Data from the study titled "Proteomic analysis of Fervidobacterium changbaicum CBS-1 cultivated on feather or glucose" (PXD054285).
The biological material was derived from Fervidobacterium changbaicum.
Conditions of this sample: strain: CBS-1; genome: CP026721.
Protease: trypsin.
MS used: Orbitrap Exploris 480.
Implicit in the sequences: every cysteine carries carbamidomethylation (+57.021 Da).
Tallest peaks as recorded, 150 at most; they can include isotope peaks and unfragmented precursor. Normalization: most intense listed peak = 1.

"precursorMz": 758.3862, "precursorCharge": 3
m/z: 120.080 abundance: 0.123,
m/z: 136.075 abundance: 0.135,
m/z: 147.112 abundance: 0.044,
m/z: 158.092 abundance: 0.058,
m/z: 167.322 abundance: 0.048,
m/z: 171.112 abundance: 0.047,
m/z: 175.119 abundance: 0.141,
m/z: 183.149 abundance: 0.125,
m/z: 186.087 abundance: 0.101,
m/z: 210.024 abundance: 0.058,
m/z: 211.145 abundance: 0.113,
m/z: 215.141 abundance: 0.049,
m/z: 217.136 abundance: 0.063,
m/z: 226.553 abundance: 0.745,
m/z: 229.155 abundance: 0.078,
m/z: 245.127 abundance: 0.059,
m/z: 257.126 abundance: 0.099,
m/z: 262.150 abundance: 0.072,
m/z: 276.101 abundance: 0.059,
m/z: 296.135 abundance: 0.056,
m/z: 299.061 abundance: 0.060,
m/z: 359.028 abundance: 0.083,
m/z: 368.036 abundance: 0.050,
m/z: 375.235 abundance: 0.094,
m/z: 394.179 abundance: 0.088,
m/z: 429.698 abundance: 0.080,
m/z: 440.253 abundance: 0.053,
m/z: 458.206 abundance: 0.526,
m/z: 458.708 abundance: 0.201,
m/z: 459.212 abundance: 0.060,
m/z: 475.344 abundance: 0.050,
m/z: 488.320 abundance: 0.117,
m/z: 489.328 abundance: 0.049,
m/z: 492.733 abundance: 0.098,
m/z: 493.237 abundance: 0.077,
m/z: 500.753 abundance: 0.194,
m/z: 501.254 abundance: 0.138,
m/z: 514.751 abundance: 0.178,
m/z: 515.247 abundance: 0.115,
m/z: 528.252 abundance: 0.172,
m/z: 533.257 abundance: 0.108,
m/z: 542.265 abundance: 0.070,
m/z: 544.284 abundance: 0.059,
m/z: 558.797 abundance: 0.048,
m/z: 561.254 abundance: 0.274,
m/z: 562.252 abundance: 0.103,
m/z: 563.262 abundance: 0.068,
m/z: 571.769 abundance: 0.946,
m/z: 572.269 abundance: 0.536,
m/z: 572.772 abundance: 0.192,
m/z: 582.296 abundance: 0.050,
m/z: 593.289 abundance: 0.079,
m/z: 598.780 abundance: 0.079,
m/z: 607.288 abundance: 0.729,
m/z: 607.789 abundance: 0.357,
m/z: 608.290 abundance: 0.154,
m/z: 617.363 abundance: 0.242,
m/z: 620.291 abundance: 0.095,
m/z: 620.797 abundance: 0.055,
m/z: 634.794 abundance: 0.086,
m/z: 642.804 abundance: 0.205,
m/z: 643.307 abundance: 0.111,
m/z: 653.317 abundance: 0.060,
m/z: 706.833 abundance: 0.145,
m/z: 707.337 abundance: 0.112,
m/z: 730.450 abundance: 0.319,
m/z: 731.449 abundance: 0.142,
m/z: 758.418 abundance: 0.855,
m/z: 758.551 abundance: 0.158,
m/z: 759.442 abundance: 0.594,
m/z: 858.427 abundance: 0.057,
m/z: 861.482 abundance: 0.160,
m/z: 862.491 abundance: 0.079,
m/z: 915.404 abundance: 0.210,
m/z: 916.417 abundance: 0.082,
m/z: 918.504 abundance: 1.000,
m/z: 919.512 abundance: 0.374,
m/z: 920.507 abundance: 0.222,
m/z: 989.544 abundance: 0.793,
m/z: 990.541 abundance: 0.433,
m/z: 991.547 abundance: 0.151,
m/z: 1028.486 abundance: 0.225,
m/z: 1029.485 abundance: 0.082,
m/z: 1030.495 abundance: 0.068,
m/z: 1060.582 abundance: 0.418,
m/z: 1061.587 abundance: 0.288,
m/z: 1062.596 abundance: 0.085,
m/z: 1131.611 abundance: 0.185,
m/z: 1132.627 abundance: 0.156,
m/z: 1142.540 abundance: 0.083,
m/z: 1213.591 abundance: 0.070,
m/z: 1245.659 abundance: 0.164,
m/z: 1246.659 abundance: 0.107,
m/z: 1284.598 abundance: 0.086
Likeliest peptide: SAHGAHPEAGINAAAGMLELLSR (confidence 50%) / SAHGAHPEAGINAAAGMLEILSR (confidence 50%)
Mass alone cannot separate the I and L versions.
Observed mass: 2272.137 Da
Matched peaks (top candidate):
175.119  y1
262.150  y2
375.235  y3
488.320  y4
617.363  y5
730.450  y6
861.482  y7
918.504  y8
989.544  y9
1060.582  y10
1131.611  y11
1245.659  y12
296.135  b3
561.254  b6
394.179  b8(2+)
429.698  b9(2+)
915.404  b10
458.206  b10(2+)
1028.486  b11
514.751  b11(2+)
1142.540  b12
571.769  b12(2+)
1213.591  b13
607.288  b13(2+)
1284.598  b14
642.804  b14(2+)
706.833  b16(2+)
158.092  y1-NH3
245.127  y2-NH3
598.780  b13-NH3(2+)
533.257  a6
171.112  int(GI)
186.087  int(NA)
257.126  int(NAA)
458.708  b10(2+)+i
459.212  b10(2+)+2i
489.328  y4+i
562.252  b6+i
572.269  b12(2+)+i
572.772  b12(2+)+2i
607.789  b13(2+)+i
608.290  b13(2+)+2i
643.307  b14(2+)+i
707.337  b16(2+)+i
731.449  y6+i
862.491  y7+i
919.512  y8+i
920.507  y8+2i
990.541  y9+i
991.547  y9+2i
1029.485  b11+i
1030.495  b11+2i
1061.587  y10+i
1062.596  y10+2i
1246.659  y12+i